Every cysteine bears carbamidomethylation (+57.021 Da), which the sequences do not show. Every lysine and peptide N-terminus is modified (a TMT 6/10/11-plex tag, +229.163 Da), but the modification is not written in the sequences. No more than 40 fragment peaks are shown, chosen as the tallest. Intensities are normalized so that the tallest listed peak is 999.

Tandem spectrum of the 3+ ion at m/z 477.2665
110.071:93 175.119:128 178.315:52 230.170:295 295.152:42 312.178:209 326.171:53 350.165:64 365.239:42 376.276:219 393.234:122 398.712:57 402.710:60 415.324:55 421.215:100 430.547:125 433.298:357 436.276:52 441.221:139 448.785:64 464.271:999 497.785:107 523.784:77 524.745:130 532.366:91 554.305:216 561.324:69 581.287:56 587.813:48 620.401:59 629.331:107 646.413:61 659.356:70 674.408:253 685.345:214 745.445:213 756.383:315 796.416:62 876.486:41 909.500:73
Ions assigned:
y1 +R: 175.119
y2 +H: 312.178
y3 +E: 441.221
y4 +L: 554.305
y5 +M: 685.345
y6 +A: 756.383
b1 +Y: 393.234
b2 +A: 464.271
b3 +P: 561.324
b4 +I: 674.408
b5 +A: 745.445
b6 +M: 876.486
y2-NH3: 295.152
a1: 365.239
a2: 436.276
a4: 646.413
Imm-H: 110.071
cleaved tag: 230.170
What it could be: {"YAPIAMLEHR": "99%"}
Modifications: only the fixed ones; Chemical formula: C62[13C]4H105N16[15N]O16S; Calculated monoisotopic mass: 1428.7750 Da; Precursor neutral mass: 1428.778 Da; Residues the ladder does not order: none

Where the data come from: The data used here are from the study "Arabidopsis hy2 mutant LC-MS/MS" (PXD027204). Organism(s): Arabidopsis thaliana. Sample details: strain: Col-4; material: seedlings; genotype: wild type; medium: half-strength Murashige and Skoog, 1% sucrose, agar; fraction: 5. Proteolytic enzyme: trypsin. For these measurements the instrument was Orbitrap Fusion Lumos and fragmentation was done by HCD.